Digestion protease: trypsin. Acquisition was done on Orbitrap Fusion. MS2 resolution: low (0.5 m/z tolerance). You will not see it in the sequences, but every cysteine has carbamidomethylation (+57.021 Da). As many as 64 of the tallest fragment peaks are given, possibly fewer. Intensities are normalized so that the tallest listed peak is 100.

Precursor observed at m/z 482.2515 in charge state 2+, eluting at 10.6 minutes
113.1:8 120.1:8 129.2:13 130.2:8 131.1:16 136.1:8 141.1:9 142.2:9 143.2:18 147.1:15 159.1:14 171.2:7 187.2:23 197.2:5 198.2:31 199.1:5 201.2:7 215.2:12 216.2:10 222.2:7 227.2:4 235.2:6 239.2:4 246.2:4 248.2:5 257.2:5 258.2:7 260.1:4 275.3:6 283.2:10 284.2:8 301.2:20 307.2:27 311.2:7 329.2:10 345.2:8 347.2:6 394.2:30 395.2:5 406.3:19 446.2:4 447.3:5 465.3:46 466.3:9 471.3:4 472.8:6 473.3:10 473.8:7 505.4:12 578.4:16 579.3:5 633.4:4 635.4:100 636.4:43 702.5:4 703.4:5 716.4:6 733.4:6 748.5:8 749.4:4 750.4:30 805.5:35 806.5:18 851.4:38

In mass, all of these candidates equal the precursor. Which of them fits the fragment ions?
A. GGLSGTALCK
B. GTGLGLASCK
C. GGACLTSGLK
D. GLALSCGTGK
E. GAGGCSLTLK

The answer is GTGLGLASCK, option B. b and y ion matches: 3 for A, 11 for B, 3 for C, 2 for D and 3 for E.

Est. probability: 0.99
What each peak is:
  635.4 y6
  465.3 y4
  636.4 y6+i
  805.5 y8
  198.2 b3-H2O
  394.2 y3
  307.2 y2
  301.2 a4
  806.5 y8+i
  131.1 a2
  578.4 y5
  147.1 y1
  159.1 b2
  129.2 y1-H2O
  473.3 prec-H2O(2+)
  216.2 b3
  329.2 b4
  466.3 y4+i
  141.1 b2-H2O
  748.5 y7
  311.2 b4-H2O
  579.3 y5+i
  447.3 y4-H2O
  395.2 y3+i
  749.4 y7+i
  471.3 a6